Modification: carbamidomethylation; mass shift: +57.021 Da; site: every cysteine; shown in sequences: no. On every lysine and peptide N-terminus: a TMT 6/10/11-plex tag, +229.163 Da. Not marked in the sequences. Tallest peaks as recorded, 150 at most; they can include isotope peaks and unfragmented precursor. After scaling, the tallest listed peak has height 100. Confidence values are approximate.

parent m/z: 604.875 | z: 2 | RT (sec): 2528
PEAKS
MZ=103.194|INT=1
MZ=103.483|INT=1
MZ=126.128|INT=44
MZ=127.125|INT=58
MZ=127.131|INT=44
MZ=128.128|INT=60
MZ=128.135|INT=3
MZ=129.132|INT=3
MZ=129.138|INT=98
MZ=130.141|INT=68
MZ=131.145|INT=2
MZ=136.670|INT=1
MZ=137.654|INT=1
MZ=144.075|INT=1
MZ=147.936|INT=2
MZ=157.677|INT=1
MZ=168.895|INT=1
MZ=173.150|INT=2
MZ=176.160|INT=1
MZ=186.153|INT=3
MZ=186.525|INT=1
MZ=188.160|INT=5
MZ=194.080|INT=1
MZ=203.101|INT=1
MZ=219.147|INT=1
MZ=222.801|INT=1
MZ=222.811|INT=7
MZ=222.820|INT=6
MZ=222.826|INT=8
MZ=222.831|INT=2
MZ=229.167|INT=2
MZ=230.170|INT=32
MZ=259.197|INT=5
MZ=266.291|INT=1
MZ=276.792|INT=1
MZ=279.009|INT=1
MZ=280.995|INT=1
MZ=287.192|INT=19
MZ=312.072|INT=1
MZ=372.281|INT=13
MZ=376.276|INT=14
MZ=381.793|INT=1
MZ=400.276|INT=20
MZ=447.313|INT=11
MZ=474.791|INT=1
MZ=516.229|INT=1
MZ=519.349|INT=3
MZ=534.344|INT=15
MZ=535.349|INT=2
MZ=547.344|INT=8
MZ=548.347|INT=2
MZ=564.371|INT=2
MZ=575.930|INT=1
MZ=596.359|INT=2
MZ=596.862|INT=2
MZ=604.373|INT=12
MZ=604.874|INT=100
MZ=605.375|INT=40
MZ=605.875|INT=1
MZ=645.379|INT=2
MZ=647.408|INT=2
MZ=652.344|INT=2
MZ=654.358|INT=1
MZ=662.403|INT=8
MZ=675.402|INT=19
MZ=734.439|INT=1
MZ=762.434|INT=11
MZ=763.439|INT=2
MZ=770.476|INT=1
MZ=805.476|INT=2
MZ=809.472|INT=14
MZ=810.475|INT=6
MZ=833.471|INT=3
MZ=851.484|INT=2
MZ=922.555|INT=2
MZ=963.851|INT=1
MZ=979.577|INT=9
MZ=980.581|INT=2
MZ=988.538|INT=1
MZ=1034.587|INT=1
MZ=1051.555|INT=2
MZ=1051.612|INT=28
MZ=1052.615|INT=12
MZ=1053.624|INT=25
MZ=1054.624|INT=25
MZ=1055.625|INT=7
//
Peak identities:
376.28  y(1) +K
447.31  y(2) +A
534.34  y(3) +S
662.40  y(4) +Q
809.47  y(5) +F
922.56  y(6) +I
287.19  b(1) +G
400.28  b(2) +I
547.34  b(3) +F
675.40  b(4) +Q
762.43  b(5) +S
833.47  b(6) +A
645.38  y(4)-17
259.20  a(1)
372.28  a(2)
519.35  a(3)
647.41  a(4)
734.44  a(5)
805.48  a(6)
596.36  precursor-17^2
604.87  precursor^2
230.17  cleaved tag
126.13  reporter ion
127.13  reporter ion
127.13  reporter ion
128.13  reporter ion
128.14  reporter ion
129.13  reporter ion
129.14  reporter ion
130.14  reporter ion
131.15  reporter ion
535.35  y(3) 13C
548.35  b(3) 13C
596.86  precursor-17^2 13C
605.38  precursor^2 13C
605.88  precursor^2 13C2
763.44  b(5) 13C
810.48  y(5) 13C
Best candidate: GIFQSAK, probability 0.99
Mods: only the fixed ones | Theoretical neutral mass: 1207.7331 Da | Explained intensity: 79% | Cleavages seen: 6 of 6 | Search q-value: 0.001 | Protein's organism: Mus musculus | Neutral mass: 1207.735 Da | Order not fixed by the main ion series: none

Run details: Biological source: Mus musculus. Experimental condition: strain: C57BL/6J; material: heart left ventricle. Proteolysis: trypsin. Instrument and fragmentation method: Q Exactive, HCD.